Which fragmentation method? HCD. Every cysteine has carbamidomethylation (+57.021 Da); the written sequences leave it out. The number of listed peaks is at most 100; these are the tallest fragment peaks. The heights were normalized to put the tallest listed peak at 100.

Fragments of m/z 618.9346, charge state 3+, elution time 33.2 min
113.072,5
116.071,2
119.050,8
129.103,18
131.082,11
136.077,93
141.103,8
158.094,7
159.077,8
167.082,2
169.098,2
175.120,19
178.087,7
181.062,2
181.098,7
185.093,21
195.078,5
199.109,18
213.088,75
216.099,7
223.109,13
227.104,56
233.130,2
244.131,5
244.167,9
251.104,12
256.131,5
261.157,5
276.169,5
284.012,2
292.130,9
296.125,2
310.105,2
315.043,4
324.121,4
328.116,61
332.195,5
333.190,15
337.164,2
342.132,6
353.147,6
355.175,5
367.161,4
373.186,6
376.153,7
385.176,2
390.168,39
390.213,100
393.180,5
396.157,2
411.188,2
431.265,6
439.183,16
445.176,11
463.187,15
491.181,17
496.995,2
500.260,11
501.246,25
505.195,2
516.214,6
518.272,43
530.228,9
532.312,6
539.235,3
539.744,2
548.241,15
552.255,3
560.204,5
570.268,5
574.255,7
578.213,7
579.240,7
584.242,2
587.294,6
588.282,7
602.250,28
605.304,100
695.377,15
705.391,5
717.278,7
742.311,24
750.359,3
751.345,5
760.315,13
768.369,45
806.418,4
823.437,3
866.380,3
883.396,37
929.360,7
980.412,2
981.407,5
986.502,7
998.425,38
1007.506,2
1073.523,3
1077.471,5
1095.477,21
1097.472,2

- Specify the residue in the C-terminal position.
  R = arginine.

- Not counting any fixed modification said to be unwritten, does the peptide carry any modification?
  Modifications to report: none.

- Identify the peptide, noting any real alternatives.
  - GTPDPEYPDDYSQGGTR | very high

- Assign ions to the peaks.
  m/z 131.082: a2
m/z 136.077: imm(Y)
m/z 158.094: y1-17
m/z 159.077: b2
m/z 175.120: y1
m/z 181.098: internal TP-18
m/z 185.093: internal PD-28
m/z 199.109: internal TP
m/z 213.088: internal PD
m/z 216.099: internal SQ
m/z 223.109: internal YS-28
m/z 227.104: internal PE
m/z 251.104: internal YS
m/z 256.131: b3
m/z 276.169: y2
m/z 324.121: internal DPE-18
m/z 328.116: internal PDD
m/z 333.190: y3
m/z 342.132: internal DPE
m/z 353.147: b4-18
m/z 373.186: y4-17
m/z 376.153: internal YPD
m/z 390.168: internal PEY
m/z 390.213: y4
m/z 411.188: internal TPDP
m/z 439.183: internal PDPE
m/z 491.181: internal YPDD
m/z 500.260: y5-18
m/z 501.246: y5-17
m/z 505.195: internal DPEY
m/z 518.272: y5
m/z 539.235: y10-18^2
m/z 548.241: y10^2
m/z 578.213: internal PDDYS
m/z 579.240: b6-18
m/z 587.294: y6-18
m/z 588.282: y6-17
m/z 602.250: internal PDPEY
m/z 605.304: y6
m/z 717.278: internal PEYPDD
m/z 742.311: b7-18
m/z 750.359: y7-18
m/z 751.345: y7-17
m/z 760.315: b7
m/z 768.369: y7
m/z 883.396: y8
m/z 980.412: y9-18
m/z 998.425: y9
m/z 1077.471: y10-18
m/z 1095.477: y10

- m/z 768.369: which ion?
  You are looking at y7 at m/z 768.369, which corresponds to the last 7 residues (YSQGGTR), charge 1+.

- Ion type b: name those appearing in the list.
  b2, b3 and b7.

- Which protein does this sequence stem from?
  Alkaline phosphatase, placental type (ALPP, P05187), residues 233 to 249; it is shared, with other genes numbering 1.

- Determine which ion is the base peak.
  The peak at m/z 390.213 is y4: the last 4 residues (GGTR), charge 1+.